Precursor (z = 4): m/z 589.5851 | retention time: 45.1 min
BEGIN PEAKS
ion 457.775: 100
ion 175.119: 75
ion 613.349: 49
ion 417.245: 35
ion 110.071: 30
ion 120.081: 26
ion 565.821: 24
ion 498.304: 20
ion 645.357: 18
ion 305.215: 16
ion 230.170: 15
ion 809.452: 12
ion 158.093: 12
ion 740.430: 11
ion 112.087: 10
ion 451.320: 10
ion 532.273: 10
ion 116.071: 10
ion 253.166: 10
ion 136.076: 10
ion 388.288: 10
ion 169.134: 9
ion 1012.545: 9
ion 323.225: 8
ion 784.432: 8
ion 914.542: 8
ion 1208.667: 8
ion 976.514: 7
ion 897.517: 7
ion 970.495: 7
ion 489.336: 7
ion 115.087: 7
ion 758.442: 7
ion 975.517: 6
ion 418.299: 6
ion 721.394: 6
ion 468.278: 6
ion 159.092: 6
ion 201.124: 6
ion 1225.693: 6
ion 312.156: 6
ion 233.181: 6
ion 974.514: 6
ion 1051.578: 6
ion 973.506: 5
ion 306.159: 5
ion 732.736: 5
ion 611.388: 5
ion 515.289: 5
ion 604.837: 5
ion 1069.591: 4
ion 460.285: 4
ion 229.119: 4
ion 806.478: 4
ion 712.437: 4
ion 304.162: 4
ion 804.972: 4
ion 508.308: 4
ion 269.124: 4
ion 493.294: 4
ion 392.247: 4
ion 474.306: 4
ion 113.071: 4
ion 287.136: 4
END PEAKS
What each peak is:
mz,ion
175.119,y1
304.162,y2
417.245,y3
532.273,y4
645.357,y5
914.542,y7
457.775,y7++
515.289,y8++
1225.693,y10
613.349,y10++
468.278,b1
508.308,b3++
565.821,b4++
721.394,b7++
158.093,y1-NH3
287.136,y2-NH3
784.432,y6-NH3
897.517,y7-NH3
1012.545,y8-NH3
1208.667,y10-NH3
604.837,y10-NH3++
201.124,int(DL-CO)
229.119,int(DL)
312.156,int(DPV)
498.304,int(DLRL)
112.087,imm(R-NH3)
136.076,imm(Y)
305.215,tag ion
Candidate: (tmtpro)-YK(tmtpro)DDPVDLRLDIER
Match probability: 99%
Modified residues: a TMTpro tag on the N-terminus and a TMTpro tag on K2
Calculated monoisotopic mass: 2354.3091 Da
Intensity explained: 63%
Cleavages seen: 10 of 13
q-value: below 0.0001
Measured neutral mass: 2354.311 Da
Residues the ladder does not order: K2-D3, P5-V6, L8-R9

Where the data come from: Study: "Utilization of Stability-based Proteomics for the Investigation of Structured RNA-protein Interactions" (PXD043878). The biological source of the sample is Homo sapiens. Sample details: strain: LNCaP; material: nuclear lysate. The protein sample was treated with trypsin for digestion. Tandem mass spectra were obtained on Orbitrap Exploris 480 by means of HCD fragmentation.